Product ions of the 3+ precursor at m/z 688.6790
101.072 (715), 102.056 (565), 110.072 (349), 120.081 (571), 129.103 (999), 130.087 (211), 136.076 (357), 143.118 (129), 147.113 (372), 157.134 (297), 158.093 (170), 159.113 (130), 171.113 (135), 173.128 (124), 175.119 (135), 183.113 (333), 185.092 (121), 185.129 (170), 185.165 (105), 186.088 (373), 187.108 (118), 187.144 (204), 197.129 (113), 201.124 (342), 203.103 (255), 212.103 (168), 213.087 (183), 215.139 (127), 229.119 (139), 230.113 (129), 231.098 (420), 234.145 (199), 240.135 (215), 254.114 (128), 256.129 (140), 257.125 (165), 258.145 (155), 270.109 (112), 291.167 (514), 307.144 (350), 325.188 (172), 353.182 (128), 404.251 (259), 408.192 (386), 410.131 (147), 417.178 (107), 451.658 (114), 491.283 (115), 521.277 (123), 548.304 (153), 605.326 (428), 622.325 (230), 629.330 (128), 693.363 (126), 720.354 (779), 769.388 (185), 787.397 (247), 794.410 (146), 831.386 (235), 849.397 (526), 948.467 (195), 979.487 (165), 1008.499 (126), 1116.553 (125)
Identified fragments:
y1 +K: 147.113
y2 +S: 234.145
y3 +G: 291.167
y4 +L: 404.251
y5 +S: 491.283
y6 +G: 548.304
y7 +G: 605.326
y8 +N[Deamidated]: 720.354
y9 +E: 849.397
y10 +V: 948.467
y15(2+): 769.388
b2 +EK: 258.145
b7: 787.397
b10 +VTE: 1116.553
y1-H2O: 129.103
y1-NH3: 130.087
y9-H2O: 831.386
b2-H2O: 240.135
a1: 102.056
internal GPD: 270.109
internal GPDF: 417.178
imm F: 120.081
Putative peptide: EKGPDFLVTEVEN[Deamidated]GGSLGSK (confident)
Monoisotopic mass: 2063.0059 Da; Precursor error: +4.5 ppm; Explained intensity: 46%; Cleavages seen: 13 of 19; From protein: Pyruvate kinase (PKM, A0A3Q2I196); Position in protein: 253-272; Taxon: Equus caballus; Order not fixed by the main ion series: E1-K2, G3-D5, F6-L7, V8-E10

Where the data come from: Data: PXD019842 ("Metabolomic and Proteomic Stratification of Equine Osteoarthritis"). Species: Equus caballus. Protein digestion was performed with trypsin. The mass spectrometer used for acquisition was Q Exactive.